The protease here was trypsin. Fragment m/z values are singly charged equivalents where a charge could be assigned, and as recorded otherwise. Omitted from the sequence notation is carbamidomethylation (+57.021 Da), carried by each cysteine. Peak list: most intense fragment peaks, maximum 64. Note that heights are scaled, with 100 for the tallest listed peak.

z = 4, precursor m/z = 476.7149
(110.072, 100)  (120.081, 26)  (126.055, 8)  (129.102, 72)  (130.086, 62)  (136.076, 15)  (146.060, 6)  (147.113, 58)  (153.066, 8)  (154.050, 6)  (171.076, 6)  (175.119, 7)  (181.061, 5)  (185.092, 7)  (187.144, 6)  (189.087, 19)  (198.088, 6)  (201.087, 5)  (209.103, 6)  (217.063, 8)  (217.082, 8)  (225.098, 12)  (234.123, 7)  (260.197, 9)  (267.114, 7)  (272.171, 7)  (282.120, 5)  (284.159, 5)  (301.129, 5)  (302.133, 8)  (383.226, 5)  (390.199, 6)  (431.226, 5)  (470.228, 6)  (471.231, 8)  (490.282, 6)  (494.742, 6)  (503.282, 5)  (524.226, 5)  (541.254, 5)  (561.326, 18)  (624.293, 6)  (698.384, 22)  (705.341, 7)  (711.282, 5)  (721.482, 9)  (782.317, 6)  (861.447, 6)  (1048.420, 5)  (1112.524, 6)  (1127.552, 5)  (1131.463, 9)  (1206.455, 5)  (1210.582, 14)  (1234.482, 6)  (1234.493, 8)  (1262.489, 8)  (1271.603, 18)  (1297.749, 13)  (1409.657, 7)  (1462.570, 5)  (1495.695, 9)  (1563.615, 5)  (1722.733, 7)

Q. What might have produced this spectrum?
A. M[Oxidation]NFSHGSHEYHAETIK 0.99

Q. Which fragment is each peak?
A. immonium H (110.07), immonium F (120.08), y1-H2O (129.10), y1-NH3 (130.09), immonium Y (136.08), y1 (147.11), b2-CH4SO (198.09), int. AE (201.09), int. HA (209.10), int. SH (225.10), y2 (260.20), int. SHG (282.12), int. YH (301.13), int. AET (302.13), y7++ (431.23), y12+++ (470.23), y4 (490.28), y5 (561.33), y6 (698.38), y7 (861.45), y9 (1127.55), b10 (1206.46), y11 (1271.60), y13 (1495.70)